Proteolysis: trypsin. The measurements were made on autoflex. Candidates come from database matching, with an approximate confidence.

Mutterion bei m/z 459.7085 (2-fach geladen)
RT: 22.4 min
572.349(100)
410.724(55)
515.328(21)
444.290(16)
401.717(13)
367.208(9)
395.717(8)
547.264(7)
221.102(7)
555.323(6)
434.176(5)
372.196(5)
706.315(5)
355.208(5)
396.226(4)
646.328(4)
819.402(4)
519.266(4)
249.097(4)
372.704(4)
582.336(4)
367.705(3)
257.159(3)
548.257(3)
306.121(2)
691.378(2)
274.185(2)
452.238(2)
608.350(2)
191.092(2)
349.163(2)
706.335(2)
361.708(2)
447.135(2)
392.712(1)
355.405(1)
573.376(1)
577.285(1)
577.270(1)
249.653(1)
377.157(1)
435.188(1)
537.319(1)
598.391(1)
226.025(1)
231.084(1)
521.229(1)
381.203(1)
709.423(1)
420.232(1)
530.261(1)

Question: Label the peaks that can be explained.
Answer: {"274.19": "y2 +VR", "444.29": "y4 +GL", "515.33": "y5 +A", "572.35": "y6 +G", "355.21": "y7^2 +H", "257.16": "y2-NH3", "249.65": "y5-NH3^2", "555.32": "y6-NH3", "249.10": "b2-H3PO4", "306.12": "b3-H3PO4", "377.16": "b4-H3PO4", "434.18": "b5-H3PO4", "547.26": "b6-H3PO4", "646.33": "b7-H3PO4", "410.72": "precursor-H3PO4^2"}

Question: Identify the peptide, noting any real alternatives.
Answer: (+42.01)-S(+79.97)HGAGLVR
Probability: 0.99
Alternative assignments: none close

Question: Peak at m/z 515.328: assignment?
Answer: That peak, m/z 515.328, is y5: the last 5 residues (AGLVR), charge 1+.